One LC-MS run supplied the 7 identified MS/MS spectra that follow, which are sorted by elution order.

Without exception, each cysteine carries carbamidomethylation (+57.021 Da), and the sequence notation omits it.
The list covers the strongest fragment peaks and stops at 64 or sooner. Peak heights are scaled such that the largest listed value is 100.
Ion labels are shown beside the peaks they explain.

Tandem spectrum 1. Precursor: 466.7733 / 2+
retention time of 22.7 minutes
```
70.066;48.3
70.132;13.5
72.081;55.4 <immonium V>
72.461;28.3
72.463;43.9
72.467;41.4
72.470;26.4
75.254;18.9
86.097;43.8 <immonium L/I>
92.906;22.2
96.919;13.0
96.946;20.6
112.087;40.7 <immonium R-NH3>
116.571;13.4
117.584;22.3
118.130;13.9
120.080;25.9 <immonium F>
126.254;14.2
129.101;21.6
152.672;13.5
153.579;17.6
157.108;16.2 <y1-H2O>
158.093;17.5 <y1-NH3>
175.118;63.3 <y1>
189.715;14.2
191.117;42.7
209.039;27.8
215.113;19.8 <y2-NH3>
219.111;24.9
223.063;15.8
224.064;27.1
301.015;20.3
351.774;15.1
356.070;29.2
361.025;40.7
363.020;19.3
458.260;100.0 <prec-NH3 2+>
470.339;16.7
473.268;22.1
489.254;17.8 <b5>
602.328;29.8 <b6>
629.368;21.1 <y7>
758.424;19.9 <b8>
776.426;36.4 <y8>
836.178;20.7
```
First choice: RFGGAIVGR (confident, 99%)

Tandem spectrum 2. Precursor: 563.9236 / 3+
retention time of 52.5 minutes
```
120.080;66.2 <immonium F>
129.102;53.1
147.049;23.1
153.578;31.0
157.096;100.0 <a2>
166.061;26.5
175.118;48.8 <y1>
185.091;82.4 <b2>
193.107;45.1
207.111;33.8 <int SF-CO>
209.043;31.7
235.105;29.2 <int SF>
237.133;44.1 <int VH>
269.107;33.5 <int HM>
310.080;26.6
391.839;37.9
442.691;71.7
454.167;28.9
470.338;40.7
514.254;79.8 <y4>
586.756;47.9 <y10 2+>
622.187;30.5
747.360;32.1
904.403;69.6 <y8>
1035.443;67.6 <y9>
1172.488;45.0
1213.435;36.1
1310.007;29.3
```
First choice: SPSFVHMGAFDHMAR (probable, 90%)

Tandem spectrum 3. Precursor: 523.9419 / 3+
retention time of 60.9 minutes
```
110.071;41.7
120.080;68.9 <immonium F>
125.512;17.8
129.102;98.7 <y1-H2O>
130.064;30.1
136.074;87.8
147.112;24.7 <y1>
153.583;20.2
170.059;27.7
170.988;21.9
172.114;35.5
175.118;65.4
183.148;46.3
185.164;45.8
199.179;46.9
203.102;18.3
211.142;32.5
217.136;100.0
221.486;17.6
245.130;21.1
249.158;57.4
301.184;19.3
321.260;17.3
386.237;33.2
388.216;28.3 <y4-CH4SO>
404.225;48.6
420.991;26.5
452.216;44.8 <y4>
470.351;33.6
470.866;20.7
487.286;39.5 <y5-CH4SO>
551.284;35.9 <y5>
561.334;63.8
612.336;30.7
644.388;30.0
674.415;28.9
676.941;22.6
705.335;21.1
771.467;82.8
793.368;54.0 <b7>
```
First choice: KISSFDDLLVAM(ox)SK (probable, 90%)

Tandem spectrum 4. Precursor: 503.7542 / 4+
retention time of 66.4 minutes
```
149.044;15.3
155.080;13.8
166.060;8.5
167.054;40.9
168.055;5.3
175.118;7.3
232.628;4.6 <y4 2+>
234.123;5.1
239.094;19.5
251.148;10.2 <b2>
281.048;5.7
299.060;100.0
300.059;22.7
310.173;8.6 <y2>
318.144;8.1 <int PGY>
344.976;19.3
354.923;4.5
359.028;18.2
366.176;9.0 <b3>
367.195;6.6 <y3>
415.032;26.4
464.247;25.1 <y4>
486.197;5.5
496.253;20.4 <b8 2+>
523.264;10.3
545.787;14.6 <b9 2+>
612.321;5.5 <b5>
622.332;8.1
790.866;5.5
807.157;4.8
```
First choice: IHDVFLEHVMQQAPGYK (confident, 99%)

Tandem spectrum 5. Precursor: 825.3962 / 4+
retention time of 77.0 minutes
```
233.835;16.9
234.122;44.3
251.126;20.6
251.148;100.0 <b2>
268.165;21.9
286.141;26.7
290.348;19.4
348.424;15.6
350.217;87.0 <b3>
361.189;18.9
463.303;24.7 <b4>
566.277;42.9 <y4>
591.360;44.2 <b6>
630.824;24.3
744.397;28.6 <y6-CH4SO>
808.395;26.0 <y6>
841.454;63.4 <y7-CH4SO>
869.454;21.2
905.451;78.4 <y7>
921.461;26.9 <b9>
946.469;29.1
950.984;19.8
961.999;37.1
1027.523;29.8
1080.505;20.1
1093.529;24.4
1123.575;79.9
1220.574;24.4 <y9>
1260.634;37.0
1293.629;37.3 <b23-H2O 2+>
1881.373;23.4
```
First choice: IHVIGASNEQNGMFSVEKHEWPIEPFM(ox)R (probable, 90%)

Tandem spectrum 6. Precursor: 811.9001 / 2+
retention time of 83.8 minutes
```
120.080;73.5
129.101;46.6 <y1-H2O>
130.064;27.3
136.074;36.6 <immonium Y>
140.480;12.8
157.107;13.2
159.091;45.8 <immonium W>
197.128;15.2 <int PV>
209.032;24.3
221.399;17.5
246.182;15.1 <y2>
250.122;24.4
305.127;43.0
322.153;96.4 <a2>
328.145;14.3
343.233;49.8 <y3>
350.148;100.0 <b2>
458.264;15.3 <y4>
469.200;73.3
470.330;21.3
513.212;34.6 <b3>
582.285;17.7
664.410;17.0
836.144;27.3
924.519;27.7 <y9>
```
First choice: WYYWIPAQGDPVK (confident, 99%)

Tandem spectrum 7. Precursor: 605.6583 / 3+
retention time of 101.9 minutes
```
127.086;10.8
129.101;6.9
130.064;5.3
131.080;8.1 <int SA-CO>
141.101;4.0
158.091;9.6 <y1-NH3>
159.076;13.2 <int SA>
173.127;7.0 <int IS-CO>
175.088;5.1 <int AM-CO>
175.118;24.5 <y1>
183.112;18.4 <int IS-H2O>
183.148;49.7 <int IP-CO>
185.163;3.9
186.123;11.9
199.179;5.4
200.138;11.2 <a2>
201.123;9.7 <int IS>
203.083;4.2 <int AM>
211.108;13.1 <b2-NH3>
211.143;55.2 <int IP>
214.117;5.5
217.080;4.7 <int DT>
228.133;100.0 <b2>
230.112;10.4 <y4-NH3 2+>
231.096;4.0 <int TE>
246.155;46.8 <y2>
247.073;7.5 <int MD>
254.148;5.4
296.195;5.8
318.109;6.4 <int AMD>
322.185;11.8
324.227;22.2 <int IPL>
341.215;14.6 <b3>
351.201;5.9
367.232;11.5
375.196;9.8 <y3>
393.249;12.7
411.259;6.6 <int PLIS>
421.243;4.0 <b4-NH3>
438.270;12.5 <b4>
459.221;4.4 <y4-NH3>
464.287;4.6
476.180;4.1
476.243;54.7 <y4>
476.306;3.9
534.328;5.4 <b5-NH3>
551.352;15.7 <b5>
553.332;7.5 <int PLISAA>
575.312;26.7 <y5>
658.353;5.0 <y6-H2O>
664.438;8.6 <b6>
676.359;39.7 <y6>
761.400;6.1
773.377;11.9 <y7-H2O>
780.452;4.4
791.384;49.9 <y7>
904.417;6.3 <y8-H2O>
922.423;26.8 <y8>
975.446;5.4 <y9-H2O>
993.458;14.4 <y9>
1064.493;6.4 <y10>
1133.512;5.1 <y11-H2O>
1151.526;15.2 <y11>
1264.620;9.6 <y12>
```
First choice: INIPLISAAMDTVTEAR (confident, 99%)

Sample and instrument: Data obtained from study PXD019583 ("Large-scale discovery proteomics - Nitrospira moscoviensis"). Species of origin: Nitrospira moscoviensis. Sample conditions: run type: fraction series; strain: M-1; genome: NZ_CP011801.1; material: cells; medium: NOB mineral salts medium with nitrite; setting: membrane bioreactor, steady state; extract: soluble protein fraction, high pH reversed-phase fractionated; fraction: high pH fraction 7. Enzymatic digestion was performed using trypsin. Which instrument? Q Exactive.